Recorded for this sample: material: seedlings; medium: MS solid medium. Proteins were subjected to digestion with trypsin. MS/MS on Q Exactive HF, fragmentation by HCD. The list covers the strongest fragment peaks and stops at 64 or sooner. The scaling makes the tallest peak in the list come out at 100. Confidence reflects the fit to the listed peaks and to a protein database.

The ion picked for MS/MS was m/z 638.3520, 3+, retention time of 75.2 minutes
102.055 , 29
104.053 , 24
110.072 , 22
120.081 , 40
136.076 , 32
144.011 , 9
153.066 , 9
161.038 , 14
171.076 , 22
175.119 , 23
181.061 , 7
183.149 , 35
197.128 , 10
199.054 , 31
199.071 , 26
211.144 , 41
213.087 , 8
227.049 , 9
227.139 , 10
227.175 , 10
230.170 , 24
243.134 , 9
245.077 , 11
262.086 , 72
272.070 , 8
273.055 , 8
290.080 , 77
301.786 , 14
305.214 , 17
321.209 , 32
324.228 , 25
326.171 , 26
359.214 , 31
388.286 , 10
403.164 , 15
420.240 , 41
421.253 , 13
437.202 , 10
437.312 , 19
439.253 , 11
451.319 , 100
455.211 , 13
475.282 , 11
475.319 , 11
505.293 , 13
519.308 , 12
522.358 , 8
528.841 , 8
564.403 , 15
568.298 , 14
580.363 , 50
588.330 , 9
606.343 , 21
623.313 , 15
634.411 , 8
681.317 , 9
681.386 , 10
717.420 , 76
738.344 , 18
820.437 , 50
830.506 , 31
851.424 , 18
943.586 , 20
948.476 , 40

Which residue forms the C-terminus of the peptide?
That is lysine (K).

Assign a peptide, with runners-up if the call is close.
{"C[+57.0215]ELEDPLILIHEK[+304.2071]": 0.99}

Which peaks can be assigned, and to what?
ion	m/z
imm E	102.055
imm H	110.072
a2	262.086
b2-H2O	272.070
b2	290.080
intact tag	305.214
int. PLI	324.228
int. DPL	326.171
y3++	359.214
b3	403.164
int. PLIL	437.312
int. DPLI	439.253
y1	451.319
int. LEDP	455.211
y6++	528.841
y2	580.363
y3	717.420
y4	830.506
y5	943.586